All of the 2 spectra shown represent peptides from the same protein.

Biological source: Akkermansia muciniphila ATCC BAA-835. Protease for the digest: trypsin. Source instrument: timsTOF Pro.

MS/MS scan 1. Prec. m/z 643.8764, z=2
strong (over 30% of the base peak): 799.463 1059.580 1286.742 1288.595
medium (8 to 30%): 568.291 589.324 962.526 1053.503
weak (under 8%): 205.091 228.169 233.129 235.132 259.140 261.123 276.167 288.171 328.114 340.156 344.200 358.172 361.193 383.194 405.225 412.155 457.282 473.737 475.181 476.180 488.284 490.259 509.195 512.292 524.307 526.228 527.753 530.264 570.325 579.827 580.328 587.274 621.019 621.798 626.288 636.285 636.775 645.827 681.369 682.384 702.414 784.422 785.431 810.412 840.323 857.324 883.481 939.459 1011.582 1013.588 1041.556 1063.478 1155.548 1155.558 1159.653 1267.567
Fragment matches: y2 (276.167) | y4 (490.259) | y5 (589.324) | y6 (702.414) | y7 (799.463) | y8 (962.526) | y9 (1059.580) | y10++ (579.827) | b2 (228.169) | b4 (488.284) | b9 (1011.582) | y2-NH3 (259.140) | p (1286.742) | internal-PY-CO (233.129) | internal-PY (261.123) | internal-PYP (358.172) | internal-PLVVD (524.307) | internal-PYPLV (570.325)
Ranking:
  KVPYPLVVDTR 0.99
Probable co-eluting peptide: MTNEELYMVR [z=2] - y3 (405.225) | b4 (476.180) | y4 (568.291) | y5 (681.369) | y6 (810.412) | y7 (939.459) | y8 (1053.503)

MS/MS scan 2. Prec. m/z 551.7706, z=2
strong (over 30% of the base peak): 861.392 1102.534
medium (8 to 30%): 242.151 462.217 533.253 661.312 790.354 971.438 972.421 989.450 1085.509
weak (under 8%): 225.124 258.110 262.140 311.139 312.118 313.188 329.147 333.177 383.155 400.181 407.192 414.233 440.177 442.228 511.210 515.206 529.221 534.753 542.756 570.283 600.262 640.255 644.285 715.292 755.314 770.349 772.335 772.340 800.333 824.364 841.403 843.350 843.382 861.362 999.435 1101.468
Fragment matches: y2 (262.140) | y3 (333.177) | y4 (462.217) | y5 (533.253) | y6 (661.312) | y7 (790.354) | y8 (861.392) | y9 (989.450) | b2 (242.151) | b3 (313.188) | b4 (442.228) | b5 (570.283) | b8 (841.403) | y6-NH3 (644.285) | y7-H2O (772.340) | y8-H2O (843.382) | y9-H2O (971.438) | y9-NH3 (972.421) | b2-NH3 (225.124) | a4 (414.233) | p (1102.534) | internal-EQ (258.110) | internal-QAE (329.147) | internal-AEQA (400.181)
Ranking:
  LQAEQAEADK 0.99

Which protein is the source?
Flotillin-like protein FloA (floA, B2UQ16).

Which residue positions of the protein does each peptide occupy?
KVPYPLVVDTR (63-73), LQAEQAEADK (256-265).

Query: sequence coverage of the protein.
Residues covered: 21; residues in the protein: 349; coverage: 6%.